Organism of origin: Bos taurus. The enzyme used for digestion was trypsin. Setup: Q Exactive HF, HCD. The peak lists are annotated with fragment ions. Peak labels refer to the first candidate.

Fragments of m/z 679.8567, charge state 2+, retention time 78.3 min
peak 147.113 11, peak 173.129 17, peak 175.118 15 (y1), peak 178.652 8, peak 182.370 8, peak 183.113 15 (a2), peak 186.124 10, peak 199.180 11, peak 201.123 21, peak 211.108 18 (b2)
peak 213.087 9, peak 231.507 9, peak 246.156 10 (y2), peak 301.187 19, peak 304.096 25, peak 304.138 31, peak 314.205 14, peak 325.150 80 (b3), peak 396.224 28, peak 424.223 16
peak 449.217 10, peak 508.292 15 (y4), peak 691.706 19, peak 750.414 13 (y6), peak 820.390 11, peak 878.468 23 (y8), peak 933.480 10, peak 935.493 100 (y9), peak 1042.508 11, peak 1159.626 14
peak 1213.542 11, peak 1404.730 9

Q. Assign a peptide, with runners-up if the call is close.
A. [-17.0265]-QVNVGGALEYVAR
Assignment confidence: very strong

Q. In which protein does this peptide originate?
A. Collagen alpha-3(VI) chain (COL6A3, E1BB91), residues 1308 to 1320.

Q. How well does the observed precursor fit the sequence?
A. Computed m/z 679.8568, giving -0.1 ppm error.